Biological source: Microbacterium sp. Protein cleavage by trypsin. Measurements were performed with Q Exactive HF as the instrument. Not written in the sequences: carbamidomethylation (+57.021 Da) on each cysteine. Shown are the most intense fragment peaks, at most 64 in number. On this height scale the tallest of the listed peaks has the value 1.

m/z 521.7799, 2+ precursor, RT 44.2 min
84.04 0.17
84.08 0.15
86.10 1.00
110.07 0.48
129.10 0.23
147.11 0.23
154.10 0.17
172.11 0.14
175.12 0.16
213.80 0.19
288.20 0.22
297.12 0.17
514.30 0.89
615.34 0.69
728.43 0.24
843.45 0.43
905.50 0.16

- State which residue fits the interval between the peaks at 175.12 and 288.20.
  The step is 113.08; leucine or isoleucine (L/I) has residue mass 113.08 and matches it.

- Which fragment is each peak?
  Imm-L/I (86.10); y4+ (514.30); y5+ (615.34); y7+ (843.45); y6+ (728.43); y2+ (288.20); Imm-E-H2O (84.04); b3-H2O+ (297.12); y1+ (175.12); a2+ (172.11)

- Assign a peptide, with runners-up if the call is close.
  QADITPELR (99%)

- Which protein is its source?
  Glutamate synthase (MLI01_18760, A0A4Y4B5C8, Microbacterium maritypicum), residues 330 to 338 (other genes whose proteins hold it: 1).